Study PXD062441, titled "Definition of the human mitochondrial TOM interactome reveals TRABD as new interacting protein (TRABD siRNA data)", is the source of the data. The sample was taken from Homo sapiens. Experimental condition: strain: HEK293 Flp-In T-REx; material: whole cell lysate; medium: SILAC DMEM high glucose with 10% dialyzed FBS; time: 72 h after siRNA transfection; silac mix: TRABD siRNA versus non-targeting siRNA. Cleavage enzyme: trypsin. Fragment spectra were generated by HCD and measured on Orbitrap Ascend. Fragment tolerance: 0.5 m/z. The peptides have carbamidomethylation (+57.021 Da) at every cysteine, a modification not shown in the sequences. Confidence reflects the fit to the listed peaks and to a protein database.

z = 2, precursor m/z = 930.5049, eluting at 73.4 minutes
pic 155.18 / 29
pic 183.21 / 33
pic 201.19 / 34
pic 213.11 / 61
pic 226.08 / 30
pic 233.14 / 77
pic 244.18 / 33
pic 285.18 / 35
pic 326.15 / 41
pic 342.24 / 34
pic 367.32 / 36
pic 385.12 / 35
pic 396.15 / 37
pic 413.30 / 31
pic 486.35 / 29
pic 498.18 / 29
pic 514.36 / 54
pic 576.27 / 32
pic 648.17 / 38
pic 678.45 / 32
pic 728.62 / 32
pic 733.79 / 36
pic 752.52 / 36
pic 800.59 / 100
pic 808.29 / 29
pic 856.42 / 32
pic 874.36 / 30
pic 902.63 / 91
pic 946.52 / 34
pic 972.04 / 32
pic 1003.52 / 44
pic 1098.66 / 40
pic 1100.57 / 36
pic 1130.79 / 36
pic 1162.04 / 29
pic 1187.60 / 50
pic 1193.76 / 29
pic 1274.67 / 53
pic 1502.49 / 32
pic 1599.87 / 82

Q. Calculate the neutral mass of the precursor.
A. Multiplying (m/z − 1.00728) by 2 gives a neutral mass of 1858.995 Da.

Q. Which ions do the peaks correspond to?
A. 155.18 y1 | 367.32 y3 | 514.36 y4 | 1100.57 y9 | 1187.60 y10 | 1274.67 y11 | 1599.87 y14 | 800.59 y14^2 | 874.36 b8 | 856.42 b8-H2O | 233.14 a2

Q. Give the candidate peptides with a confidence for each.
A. IFPDLSSNDMLLFIVK[Label:13C(6)15N(2)] (prob. 99%)

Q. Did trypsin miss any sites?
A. No.

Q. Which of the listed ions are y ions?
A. y1, y3, y4, y9, y10, y11 and y14.

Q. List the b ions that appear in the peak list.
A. b8.